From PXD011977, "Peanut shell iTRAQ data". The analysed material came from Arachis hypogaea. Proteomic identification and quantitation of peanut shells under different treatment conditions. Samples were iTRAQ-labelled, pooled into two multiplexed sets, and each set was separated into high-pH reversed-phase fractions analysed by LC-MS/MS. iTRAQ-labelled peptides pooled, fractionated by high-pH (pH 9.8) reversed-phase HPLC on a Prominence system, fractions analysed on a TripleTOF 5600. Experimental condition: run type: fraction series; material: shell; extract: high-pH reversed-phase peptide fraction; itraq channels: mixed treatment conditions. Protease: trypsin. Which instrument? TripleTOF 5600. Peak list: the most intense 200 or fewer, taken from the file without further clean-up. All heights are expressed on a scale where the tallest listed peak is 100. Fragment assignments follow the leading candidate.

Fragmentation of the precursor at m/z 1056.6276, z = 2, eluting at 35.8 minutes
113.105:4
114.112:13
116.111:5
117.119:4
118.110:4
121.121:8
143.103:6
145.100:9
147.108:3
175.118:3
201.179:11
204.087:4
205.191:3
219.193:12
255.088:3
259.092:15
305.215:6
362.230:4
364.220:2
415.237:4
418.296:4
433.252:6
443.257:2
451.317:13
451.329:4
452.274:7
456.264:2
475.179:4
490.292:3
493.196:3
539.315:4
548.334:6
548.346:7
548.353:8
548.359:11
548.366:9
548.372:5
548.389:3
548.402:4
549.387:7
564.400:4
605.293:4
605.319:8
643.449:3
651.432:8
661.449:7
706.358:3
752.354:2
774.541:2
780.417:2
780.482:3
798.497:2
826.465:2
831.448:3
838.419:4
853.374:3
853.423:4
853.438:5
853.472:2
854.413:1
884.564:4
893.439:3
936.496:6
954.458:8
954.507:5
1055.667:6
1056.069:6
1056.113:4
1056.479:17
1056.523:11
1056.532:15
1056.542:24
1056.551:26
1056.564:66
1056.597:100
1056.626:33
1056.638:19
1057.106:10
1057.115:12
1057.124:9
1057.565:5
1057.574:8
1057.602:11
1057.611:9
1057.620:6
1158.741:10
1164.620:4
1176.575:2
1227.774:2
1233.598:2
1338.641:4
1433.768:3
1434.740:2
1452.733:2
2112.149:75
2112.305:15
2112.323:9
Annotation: 451.317 is y_1 | 548.372 is y_2 | 661.449 is y_3 | 774.541 is y_4 | 1158.741 is y_8 | 362.230 is b_1 | 490.292 is b_2 | 605.319 is b_3 | 706.358 is b_4 | 853.438 is b_5 | 1164.620 is b_8 | 1433.768 is b_11-H2O | 1434.740 is b_11-NH3 | 305.215 is tag ion | 113.105 is reporter ion | 114.112 is reporter ion | 116.111 is reporter ion | 117.119 is reporter ion | 118.110 is reporter ion | 121.121 is reporter ion
Shortlist:
* (itraq8)-GQDTFTPISSILPK(itraq8): secure, 99%
Mods: an iTRAQ 8-plex tag on the N-terminus and an iTRAQ 8-plex tag on K14
Elemental formula: C82[13C]14H158N22[15N]2O28
Theoretical neutral mass: 2111.2088 Da
Error: +15.1 ppm
Matched intensity: 13%
Backbone bonds with an ion: 11 of 13
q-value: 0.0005
Observed mass: 2111.241 Da